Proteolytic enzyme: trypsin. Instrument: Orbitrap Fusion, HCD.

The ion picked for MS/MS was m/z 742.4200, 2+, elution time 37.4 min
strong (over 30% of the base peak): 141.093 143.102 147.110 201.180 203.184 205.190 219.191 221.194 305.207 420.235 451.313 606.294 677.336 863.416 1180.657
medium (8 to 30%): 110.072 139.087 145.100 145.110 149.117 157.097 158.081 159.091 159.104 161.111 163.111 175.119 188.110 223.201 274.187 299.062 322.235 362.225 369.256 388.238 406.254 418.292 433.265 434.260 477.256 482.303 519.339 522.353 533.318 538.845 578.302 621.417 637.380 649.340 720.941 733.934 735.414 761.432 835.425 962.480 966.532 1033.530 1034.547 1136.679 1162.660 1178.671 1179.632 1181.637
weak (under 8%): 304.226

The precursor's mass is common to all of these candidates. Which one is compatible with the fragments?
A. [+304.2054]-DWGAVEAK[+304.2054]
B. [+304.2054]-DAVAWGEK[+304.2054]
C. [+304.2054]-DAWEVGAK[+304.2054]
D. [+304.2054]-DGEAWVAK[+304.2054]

It is D, [+304.2054]-DGEAWVAK[+304.2054].

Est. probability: 0.99
Assigned peaks: b1 at 420.235 | y1 at 451.313 | b4 at 677.336 | whole tag at 305.207 | b5 at 863.416 | b3 at 606.294 | b6 at 962.480 | y2 at 522.353 | b7 at 1033.530 | y3 at 621.417 | a3 at 578.302 | b2 at 477.256 | a4 at 649.340 | immonium W at 159.091